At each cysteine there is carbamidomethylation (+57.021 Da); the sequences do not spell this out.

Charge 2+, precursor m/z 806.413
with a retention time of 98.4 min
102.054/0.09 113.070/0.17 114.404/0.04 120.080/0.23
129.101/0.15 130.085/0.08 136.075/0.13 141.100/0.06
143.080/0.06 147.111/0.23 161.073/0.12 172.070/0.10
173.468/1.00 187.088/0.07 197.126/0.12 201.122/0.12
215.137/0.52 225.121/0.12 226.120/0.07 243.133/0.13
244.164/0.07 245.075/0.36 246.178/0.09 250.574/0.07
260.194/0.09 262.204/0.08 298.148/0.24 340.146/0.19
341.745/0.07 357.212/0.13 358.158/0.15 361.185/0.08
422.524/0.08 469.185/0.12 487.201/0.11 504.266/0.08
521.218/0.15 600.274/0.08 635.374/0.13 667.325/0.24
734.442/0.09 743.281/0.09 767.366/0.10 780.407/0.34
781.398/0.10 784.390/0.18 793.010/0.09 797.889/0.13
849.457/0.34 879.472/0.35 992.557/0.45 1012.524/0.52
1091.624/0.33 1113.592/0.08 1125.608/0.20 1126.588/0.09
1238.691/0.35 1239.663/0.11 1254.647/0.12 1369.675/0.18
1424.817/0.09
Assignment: ELDELYDVFLEVK
Posterior probability: 99%
Competing matches: none close
Modifications: none
Chemical formula: C75H114N14O25
Calculated mass: 1610.8080 Da
Bonds covered: 9 of 12
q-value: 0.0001
From protein: Deoxyribonuclease (ROHU_015971, A0A498NLQ4)
Precursor neutral mass: 1610.811 Da
Residues whose order the peaks leave open: E1-L2, F9-E11
Ions assigned: 1012.524 y8, 215.137 a2, 849.457 y7, 120.080 Imm-F, 147.111 y1, 1125.608 y9, 340.146 b3-H2O, 1369.675 y11, 521.218 DELY internal, 129.101 y1-H2O, 358.158 b3, 136.075 Imm-Y, 357.212 y3-H2O, 243.133 b2, 635.374 y5, 797.889 precursor-NH3^2, 469.185 b4-H2O, 225.121 b2-H2O, 1254.647 y10, 487.201 b4, 246.178 y2, 102.054 a1, 734.442 y6, 130.085 y1-NH3, 600.274 b5
Apparently also in the isolation window: GMGGAFVLVLYDELK, charge 2, m/z 806.42; its peaks: 260.194 y2, 667.325 y5, 780.407 y6, 879.472 y7, 992.557 y8, 1091.624 y9, 1238.691 y10

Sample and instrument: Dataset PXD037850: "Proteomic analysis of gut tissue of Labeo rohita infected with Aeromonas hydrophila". The analysed material came from Labeo rohita. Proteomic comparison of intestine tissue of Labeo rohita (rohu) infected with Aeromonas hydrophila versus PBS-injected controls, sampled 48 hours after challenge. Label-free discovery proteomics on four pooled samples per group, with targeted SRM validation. Recorded for this sample: material: intestine tissue; treatment: vehicle (PBS injection); time: 48 hours post infection. The proteins had been digested by trypsin. Fragmentation by HCD; spectra measured on Orbitrap Fusion.